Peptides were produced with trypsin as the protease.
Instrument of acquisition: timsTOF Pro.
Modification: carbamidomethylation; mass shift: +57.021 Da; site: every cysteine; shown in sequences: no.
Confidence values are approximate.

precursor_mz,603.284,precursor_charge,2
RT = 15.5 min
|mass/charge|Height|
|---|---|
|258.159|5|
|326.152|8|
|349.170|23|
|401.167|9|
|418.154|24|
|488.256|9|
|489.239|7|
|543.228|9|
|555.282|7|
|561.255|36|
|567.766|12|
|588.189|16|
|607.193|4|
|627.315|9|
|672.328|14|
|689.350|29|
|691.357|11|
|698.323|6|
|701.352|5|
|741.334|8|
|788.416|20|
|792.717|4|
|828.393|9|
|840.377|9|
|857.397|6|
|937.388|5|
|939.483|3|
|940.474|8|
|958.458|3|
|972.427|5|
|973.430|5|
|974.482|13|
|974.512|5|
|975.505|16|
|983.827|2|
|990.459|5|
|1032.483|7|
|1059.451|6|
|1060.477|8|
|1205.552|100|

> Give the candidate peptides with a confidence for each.
1. ACWVKPDDSK (confidence 99%)

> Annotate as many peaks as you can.
y3 +DSK 349.170
y5 +PD 561.255
y6 +K 689.350
y7 +V 788.416
y8 +W 974.482
y9++ +C 567.766
b3 +ACW 418.154
b7 857.397
b8 +D 972.427
b9 +S 1059.451
y6-NH3 672.328
b5-H2O 627.315
b7-NH3 840.377
b8 isotope 973.430

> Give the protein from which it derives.
Peptide chain release factor 3 (prfC, A0A1M6S857), residues 469 to 478.

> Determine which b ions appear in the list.
b3, b7, b8 and b9.